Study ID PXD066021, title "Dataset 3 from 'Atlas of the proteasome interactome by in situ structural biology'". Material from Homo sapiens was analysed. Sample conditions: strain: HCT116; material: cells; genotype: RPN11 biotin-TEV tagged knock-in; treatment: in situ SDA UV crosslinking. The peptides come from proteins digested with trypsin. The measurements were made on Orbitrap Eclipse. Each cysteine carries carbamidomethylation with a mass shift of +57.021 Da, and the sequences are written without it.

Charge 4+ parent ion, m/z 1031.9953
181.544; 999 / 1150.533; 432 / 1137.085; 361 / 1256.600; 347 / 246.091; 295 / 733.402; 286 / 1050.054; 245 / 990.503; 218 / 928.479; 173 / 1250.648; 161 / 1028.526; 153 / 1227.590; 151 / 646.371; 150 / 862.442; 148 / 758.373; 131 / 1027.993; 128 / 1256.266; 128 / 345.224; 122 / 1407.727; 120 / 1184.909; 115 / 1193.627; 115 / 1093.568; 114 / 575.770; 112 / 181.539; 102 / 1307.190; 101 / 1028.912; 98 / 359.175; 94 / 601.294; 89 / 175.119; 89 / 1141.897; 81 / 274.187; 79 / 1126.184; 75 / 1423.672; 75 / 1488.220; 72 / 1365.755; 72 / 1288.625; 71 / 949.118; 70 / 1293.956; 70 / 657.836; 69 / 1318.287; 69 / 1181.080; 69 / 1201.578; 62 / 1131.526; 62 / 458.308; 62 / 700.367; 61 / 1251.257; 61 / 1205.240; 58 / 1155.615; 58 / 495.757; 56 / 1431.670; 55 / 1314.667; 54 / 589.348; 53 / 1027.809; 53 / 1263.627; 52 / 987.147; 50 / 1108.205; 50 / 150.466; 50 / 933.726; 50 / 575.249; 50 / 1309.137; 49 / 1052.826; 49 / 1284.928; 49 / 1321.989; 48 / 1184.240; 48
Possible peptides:
1) MNLSEEVDLEDYVARPDKISGADINSICQESGMLAVR (high)
Chemical formula: C172H282N48O63S3
Precursor error: +0.5 ppm
Intensity explained: 41%
Taxon: Homo sapiens
Order not shown by the fragments: M1-N2, S4-E5, E6-V7, D8-R15, P16-S26
Marked peaks:
175.119: y1
274.187: y2
345.224: y3
458.308: y4
589.348: y5
646.371: y6
733.402: y7
862.442: y8
990.503: y9
495.757: y9 2+
1150.533: y10
575.770: y10 2+
1263.627: y11
1181.080: y22 2+
1108.205: y30 3+
1184.240: y32 3+
1256.266: y34 3+
1293.956: y35 3+
246.091: b2
359.175: b3
575.249: b5
1431.670: b26 2+
1488.220: b27 2+
1131.526: b30 3+
1256.600: y34 3+ 13C